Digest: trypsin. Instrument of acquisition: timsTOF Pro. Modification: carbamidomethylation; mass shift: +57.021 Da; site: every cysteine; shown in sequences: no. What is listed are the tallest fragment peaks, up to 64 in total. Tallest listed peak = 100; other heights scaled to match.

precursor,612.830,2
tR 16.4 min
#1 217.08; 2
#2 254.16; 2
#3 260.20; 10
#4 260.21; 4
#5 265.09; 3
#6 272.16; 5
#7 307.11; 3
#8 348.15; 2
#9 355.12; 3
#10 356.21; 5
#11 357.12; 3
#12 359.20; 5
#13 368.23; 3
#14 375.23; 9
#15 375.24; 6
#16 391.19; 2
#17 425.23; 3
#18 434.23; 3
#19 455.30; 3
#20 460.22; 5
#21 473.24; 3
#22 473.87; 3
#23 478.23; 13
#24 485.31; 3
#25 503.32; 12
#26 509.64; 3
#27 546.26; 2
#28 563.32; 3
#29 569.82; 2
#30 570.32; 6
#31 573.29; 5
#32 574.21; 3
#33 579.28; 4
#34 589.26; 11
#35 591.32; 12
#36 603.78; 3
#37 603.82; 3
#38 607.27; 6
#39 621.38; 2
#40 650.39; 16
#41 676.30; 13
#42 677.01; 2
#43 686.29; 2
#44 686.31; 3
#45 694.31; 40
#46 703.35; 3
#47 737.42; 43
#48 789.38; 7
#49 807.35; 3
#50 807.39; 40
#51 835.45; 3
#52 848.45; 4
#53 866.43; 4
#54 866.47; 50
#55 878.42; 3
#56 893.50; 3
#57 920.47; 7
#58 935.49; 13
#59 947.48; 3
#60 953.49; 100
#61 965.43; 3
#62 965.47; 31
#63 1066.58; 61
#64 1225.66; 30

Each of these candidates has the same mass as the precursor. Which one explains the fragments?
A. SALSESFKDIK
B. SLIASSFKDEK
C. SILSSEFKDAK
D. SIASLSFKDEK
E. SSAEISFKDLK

A: SALSESFKDIK. Matches among the b and y ions: 11 for A, 0 for B, 0 for C, 4 for D and 6 for E.

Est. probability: 99%
Fragment matches:
y8	953.49
y9	1066.58
y7	866.47
y6	737.42
b9	965.47
y5	650.39
y8-H2O	935.49
internal SFKD	478.23
y4	503.32
y2	260.20
y3	375.23
b4	359.20
b3	272.16
y7-H2O	848.45
y7-NH3++	425.23
precursor-H2O++	603.82
y4-H2O	485.31
internal SE	217.08